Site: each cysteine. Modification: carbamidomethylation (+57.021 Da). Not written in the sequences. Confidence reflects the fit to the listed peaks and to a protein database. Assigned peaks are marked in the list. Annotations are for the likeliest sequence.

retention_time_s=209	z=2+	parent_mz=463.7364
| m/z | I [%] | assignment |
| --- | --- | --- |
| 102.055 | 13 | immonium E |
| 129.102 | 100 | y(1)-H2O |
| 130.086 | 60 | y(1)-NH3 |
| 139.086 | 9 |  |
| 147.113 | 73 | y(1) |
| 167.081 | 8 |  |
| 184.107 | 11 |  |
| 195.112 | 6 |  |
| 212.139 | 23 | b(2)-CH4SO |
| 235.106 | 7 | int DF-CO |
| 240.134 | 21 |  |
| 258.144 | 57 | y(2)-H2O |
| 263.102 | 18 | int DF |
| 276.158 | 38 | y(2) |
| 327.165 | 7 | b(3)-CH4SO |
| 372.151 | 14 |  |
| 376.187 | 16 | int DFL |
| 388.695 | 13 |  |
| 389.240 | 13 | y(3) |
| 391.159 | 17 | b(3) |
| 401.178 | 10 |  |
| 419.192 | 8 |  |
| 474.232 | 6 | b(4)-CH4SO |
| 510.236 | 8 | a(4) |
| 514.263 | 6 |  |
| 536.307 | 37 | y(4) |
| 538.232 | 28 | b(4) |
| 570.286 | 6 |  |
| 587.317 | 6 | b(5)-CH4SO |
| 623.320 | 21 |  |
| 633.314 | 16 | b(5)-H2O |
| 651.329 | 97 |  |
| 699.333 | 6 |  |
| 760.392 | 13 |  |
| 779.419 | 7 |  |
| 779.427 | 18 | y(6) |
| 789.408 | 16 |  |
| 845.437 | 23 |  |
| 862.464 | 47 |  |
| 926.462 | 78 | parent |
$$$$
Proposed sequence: M(+15.99)KDFLEK, 0.99
PTMs: oxidation on M1
Formula: C41H67N9O13S
Theoretical neutral mass: 925.4579 Da
Precursor error: +0.4 ppm
Intensity explained: 65%
Cleavages seen: 5 of 6
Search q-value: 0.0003
Measured neutral mass: 925.458 Da

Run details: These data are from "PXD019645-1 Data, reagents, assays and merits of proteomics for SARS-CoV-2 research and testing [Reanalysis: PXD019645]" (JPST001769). The protease here was trypsin. Data acquired on Orbitrap Fusion Lumos.